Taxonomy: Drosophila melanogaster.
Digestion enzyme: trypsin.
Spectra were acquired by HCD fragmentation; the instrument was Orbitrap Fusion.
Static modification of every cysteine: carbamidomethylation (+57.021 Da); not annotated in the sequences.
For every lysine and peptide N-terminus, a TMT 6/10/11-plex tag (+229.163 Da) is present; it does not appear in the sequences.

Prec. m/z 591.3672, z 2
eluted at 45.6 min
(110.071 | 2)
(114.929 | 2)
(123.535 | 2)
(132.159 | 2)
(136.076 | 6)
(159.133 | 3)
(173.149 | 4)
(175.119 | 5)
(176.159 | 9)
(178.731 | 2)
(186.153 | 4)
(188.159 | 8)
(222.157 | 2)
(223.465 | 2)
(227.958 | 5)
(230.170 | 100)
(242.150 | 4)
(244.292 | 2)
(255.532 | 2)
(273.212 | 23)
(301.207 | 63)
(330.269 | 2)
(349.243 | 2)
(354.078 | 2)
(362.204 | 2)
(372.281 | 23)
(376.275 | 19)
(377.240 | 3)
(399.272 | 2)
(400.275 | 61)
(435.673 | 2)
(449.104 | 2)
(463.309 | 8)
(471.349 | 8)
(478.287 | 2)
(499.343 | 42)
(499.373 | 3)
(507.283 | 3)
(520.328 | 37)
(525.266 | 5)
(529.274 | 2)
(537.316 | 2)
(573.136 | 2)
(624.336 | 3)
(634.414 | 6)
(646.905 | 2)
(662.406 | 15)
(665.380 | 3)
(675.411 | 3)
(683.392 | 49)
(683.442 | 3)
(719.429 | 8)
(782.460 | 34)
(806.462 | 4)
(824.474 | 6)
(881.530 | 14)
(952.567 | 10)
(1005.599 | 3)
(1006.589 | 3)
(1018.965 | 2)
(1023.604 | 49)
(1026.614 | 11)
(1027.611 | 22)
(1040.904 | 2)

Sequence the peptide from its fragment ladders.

With a charge of 2+, the precursor at m/z 591.3672 amounts to 1180.720 Da as a neutral molecule.

We read the y series from the C-terminus, starting from water plus a proton (19.018):
y1 376.275: +357.257 = K(+229.16)
y2 463.309: +87.034 = S
y3 520.328: +57.019 = G
y4 683.392: +163.064 = Y
y5 782.460: +99.068 = V
y6 881.530: +99.070 = V
Intact peptide (MH+) less the final y ion: 300.20 = A with the terminal +229.16

b ions: N-terminus first, starting mass one proton (1.007):
b1 301.207: +300.200 = A with the terminal +229.16
b2 400.275: +99.068 = V
b3 499.343: +99.068 = V
b4 662.406: +163.063 = Y
b5 719.429: +57.023 = G
b6 806.462: +87.033 = S
The last b ion falls 357.25 short of MH+ minus water, which corresponds to K(+229.16)

Peptide match AVVYGSK; calc. mass 1180.722 Da.

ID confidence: near certain
Peak identities:
m/z 136.076: imm(Y)
m/z 230.170: cleaved tag
m/z 273.212: a1
m/z 301.207: b1
m/z 362.204: int(VVY)
m/z 372.281: a2
m/z 376.275: y1
m/z 400.275: b2
m/z 463.309: y2
m/z 471.349: a3
m/z 499.343: b3
m/z 520.328: y3
m/z 634.414: a4
m/z 662.406: b4
m/z 665.380: y4-H2O
m/z 683.392: y4
m/z 719.429: b5
m/z 782.460: y5
m/z 806.462: b6
m/z 881.530: y6